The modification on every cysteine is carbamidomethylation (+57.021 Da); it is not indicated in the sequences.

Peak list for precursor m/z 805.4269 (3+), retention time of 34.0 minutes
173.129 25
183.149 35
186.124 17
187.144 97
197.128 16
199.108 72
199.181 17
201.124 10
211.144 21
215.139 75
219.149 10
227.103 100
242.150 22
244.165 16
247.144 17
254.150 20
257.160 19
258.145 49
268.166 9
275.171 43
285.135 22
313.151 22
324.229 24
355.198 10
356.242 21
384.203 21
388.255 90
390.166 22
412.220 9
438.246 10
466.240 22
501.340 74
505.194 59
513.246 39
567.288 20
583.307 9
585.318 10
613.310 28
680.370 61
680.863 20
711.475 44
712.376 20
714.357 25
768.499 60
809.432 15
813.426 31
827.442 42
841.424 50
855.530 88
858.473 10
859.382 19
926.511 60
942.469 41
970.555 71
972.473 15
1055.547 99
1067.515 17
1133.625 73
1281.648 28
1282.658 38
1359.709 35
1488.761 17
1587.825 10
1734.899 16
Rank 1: ITGATVHFVEPEYDSGPIILQK
Match probability: 0.99
Modifications: none; Formula: C111H172N26O34; Theoretical neutral mass: 2413.2529 Da; Backbone bonds with an ion: 13 of 21; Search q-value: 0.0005; Organism: Thermoclostridium stercorarium; Order not shown by the fragments: I1-T2, G3-H7, P11-E12, P17-I18, Q21-K22
Marked peaks: 173.13 [internal TV-28], 183.15 [internal PI-28], 187.14 [a(2)], 197.13 [b(2)-18], 199.11 [internal EP-28], 201.12 [internal TV], 211.14 [internal PI], 215.14 [b(2)], 219.15 [internal FV-28], 227.10 [internal EP], 242.15 [internal LQ], 244.17 [a(3)], 247.14 [internal FV], 254.15 [b(3)-18], 257.16 [y(2)-18], 258.15 [y(2)-17], 268.17 [internal GPI], 275.17 [y(2)], 285.14 [internal HF], 324.23 [internal PII], 355.20 [internal SGPI], 356.24 [y(6)^2], 384.20 [internal VHF], 388.26 [y(3)], 390.17 [internal PEY], 501.34 [y(4)], 505.19 [internal PEYD], 513.25 [internal HFVE], 680.37 [b(7)], 711.48 [y(6)], 768.50 [y(7)], 809.43 [b(8)-18], 827.44 [b(8)], 855.53 [y(8)], 926.51 [b(9)], 970.56 [y(9)], 1055.55 [b(10)], 1133.63 [y(10)], 1281.65 [b(12)], 1282.66 [b(12) 13C], 1359.71 [y(12)], 1488.76 [y(13)], 1587.83 [y(14)], 1734.90 [y(15)]

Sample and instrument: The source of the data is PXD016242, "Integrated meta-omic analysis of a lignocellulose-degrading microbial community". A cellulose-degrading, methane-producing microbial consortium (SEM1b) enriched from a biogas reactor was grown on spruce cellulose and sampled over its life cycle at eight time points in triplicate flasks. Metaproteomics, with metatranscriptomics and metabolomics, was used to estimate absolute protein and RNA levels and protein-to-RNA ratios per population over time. Recorded for this sample: organism: SEM1b microbial consortium (Ruminiclostridium thermocellum, Coprothermobacter proteolyticus, Methanothermobacter thermautotrophicus and others); material: cells from culture; medium: spruce cellulose medium; time: 13 h. The digesting enzyme was trypsin. These are HCD spectra acquired on Q Exactive.